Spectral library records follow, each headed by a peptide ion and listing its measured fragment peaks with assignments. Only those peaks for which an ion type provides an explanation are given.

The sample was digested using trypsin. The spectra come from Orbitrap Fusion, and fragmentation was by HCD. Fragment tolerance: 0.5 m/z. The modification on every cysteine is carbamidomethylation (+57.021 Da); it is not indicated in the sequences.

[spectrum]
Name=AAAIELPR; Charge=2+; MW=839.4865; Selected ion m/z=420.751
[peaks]
143.05 (92) "b2+"
157.03 (72) "y1-H2O+"
175.10 (97) "y1+"
214.13 (38) "b3+"
255.13 (33) "y2-NH3+"
272.21 (36) "y2+"
314.36 (23) "y5++"
385.22 (58) "y3+ or y7++"
514.32 (100) "y4+"
627.53 (45) "y5+"
628.40 (21) "y5+ M+1"
698.47 (50) "y6+"
Assignment confidence: very strong

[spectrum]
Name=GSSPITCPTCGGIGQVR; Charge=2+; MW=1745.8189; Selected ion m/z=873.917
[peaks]
175.16 (9) "y1+"
214.06 (5) "b3-H2O+"
274.14 (5) "y2+"
311.12 (5) "b4-H2O+"
312.22 (10) "b4-NH3+"
329.12 (8) "b4+"
424.29 (7) "b5-H2O+"
459.35 (11) "y4+"
523.11 (15) "y10++"
525.30 (7) "b6-H2O+"
543.34 (7) "b6+"
602.89 (15) "y11++"
629.42 (7) "y6+"
653.56 (11) "y12++"
668.46 (6) "y7-H2O+"
685.43 (20) "b7-H2O+"
686.47 (23) "y7+"
687.35 (7) "y7+ M+1"
703.33 (8) "b7+"
846.43 (6) "y8+"
1044.51 (100) "y10+"
1204.56 (39) "y11+"
1305.68 (39) "y12+"
Assignment confidence: very strong

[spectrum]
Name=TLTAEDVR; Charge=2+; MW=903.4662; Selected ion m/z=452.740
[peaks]
175.11 (15) "y1+"
187.10 (100) "a2+"
215.12 (20) "b2+"
274.15 (44) "y2+"
316.25 (5) "b3+"
371.19 (4) "y3-H2O+"
389.19 (4) "y3+"
518.30 (8) "y4+"
571.37 (5) "y5-H2O+"
589.35 (14) "y5+"
590.25 (5) "y5+ M+1"
690.37 (63) "y6+"
691.36 (24) "y6+ M+1"
Assignment confidence: very strong

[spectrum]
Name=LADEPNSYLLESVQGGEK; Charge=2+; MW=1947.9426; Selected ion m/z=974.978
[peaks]
129.05 (30) "y1-H2O+"
157.17 (14) "a2+"
185.15 (20) "b2+"
300.16 (74) "b3+"
316.09 (17) "y3-NH3+"
333.25 (16) "y3+"
390.24 (40) "y4+"
401.27 (27) "a4+"
411.23 (12) "b4-H2O+"
429.32 (30) "b4+"
501.22 (29) "y5-NH3+"
518.28 (33) "y5+"
519.22 (14) "y5+ M+1"
617.35 (17) "y6+"
704.39 (58) "y7+"
705.38 (29) "y7+ M+1"
710.43 (14) "b7-NH3+"
760.81 (72) "y14++"
825.68 (13) "y15++"
833.39 (61) "y8+"
834.46 (31) "y8+ M+1"
946.49 (81) "y9+"
1003.50 (15) "b9+"
1059.60 (67) "y10+"
1222.58 (51) "y11+"
1223.64 (48) "y11+ M+1"
1309.73 (26) "y12+"
1520.78 (100) "y14+"
1521.73 (100) "y14+ M+1"
Assignment confidence: very strong

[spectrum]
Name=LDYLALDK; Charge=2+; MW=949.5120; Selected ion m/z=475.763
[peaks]
129.14 (74) "y1-H2O+"
136.08 (73) "immonium Y"
147.05 (53) "y1+"
201.14 (60) "a2+"
229.10 (71) "b2+"
262.18 (100) "y2+"
375.25 (74) "y3+"
446.26 (64) "y4+"
447.33 (25) "y4+ M+1"
559.47 (50) "y5+"
722.38 (48) "y6+"
837.44 (62) "y7+"
838.39 (29) "y7+ M+1"
Assignment confidence: very strong

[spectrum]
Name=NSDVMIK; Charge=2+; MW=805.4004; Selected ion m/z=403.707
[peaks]
129.05 (79) "y1-H2O+"
147.06 (100) "y1+"
174.06 (26) "a2+"
185.09 (19) "b2-NH3+"
260.20 (59) "y2+"
299.13 (14) "b3-H2O+"
303.16 (29) "y5++"
391.26 (66) "y3+"
416.15 (10) "b4+"
490.31 (66) "y4+"
491.31 (21) "y4+ M+1"
605.32 (34) "y5+"
692.42 (32) "y6+"
693.34 (18) "y6+ M+1"
Assignment confidence: very strong